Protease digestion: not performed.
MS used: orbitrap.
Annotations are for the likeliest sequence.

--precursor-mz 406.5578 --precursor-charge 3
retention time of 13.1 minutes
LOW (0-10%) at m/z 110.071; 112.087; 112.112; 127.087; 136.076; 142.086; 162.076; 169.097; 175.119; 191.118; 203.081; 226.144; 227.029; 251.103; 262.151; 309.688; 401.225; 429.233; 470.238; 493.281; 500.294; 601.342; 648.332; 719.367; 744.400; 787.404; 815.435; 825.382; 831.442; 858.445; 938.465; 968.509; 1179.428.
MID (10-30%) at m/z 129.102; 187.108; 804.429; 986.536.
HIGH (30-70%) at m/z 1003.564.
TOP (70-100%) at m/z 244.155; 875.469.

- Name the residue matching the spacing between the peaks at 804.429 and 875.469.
  The peaks are 71.040 apart, matching alanine (A) with residue mass 71.037.

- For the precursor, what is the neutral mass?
  1216.652 Da [(m/z − 1.00728) × 3].

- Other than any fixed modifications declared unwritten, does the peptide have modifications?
  No modification to report.

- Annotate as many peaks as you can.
  y1 175.119, y2 262.151, y5²⁺ 309.688, y7 804.429, y8 875.469, y9 1003.564, y3-NH3 401.225, y4-NH3 500.294, y5-NH3 601.342, y7-NH3 787.404, y8-NH3 858.445, y8-H2O²⁺ 429.233, y9-NH3 986.536, y9-H2O²⁺ 493.281, a2 187.108, Imm-R-NH3 112.087

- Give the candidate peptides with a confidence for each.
  DVKAGETVRSR
Reliability: 99%

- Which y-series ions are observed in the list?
  y1, y2, y5, y7, y8 and y9.

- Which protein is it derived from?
  Nuclear receptor corepressor 1 (NCOR1, O75376), residues 1437 to 1447.

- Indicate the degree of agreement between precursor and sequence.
  Calculated m/z: 406.5581; error: -0.7 ppm.

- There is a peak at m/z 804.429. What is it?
  mz=804.429; ion=y7; description=the last 7 residues (GETVRSR), charge 1+